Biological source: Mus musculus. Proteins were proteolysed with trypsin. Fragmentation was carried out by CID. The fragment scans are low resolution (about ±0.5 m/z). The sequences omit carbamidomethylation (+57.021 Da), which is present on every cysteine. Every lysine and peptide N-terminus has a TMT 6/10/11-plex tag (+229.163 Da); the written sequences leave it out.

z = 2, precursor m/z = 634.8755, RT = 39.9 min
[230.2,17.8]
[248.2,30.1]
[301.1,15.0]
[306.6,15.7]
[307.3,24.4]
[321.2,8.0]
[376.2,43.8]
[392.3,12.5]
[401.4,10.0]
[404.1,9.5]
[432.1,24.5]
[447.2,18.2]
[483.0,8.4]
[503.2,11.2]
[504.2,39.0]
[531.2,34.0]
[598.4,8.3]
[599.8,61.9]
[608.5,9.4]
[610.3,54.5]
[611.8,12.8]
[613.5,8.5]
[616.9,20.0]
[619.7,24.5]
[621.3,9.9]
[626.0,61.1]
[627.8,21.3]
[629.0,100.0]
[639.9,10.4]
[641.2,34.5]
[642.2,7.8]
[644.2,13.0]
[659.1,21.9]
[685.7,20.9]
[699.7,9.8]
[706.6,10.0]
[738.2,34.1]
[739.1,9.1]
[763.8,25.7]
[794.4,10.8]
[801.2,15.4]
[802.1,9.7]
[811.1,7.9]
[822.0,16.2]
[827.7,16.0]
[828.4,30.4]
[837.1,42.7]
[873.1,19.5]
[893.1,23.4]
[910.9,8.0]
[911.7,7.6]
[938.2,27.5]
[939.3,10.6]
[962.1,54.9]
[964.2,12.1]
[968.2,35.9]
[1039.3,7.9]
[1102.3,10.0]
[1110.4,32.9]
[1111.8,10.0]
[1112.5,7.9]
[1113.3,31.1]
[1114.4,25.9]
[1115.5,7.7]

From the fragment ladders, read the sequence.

Precursor neutral mass is 1267.736 Da (m/z 634.8755, charge state 2+).

From the C-terminus, the y series, with water plus one proton (19.018) as its origin:
y1 376.2: +357.2 = K(+229.16)
y2 447.2: +71.0 = A
y3 610.3: +163.1 = Y
y4 738.2: +127.9 = Q
y5 837.1: +98.9 = V
y6 968.2: +131.1 = M
Delta mass, final y ion to intact peptide (MH+): 300.5 = A with the terminal +229.16

In the b series, reading runs from the N-terminus and begins at a proton (1.007):
b1 301.1: +300.1 = A with the terminal +229.16
b2 432.1: +131.0 = M
b3 531.2: +99.1 = V
b4 659.1: +127.9 = Q
b5 822.0: +162.9 = Y
b6 893.1: +71.1 = A
Taking water and the last b ion from MH+ leaves 357.6 = K(+229.16)

matched_peptide = AMVQYAK; calculated_mass = 1267.736 Da.

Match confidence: confident, 99%
Annotated peaks: b1 at 301.1, y1 at 376.2, a2 at 404.1, b2 at 432.1, y2 at 447.2, a3 at 503.2, b3 at 531.2, y3 at 610.3, p-H2O^2+ at 626.0, b4-H2O at 641.2, b4 at 659.1, y4 at 738.2, y4 isotope at 739.1, b5 at 822.0, y5 at 837.1, b6 at 893.1, y6 at 968.2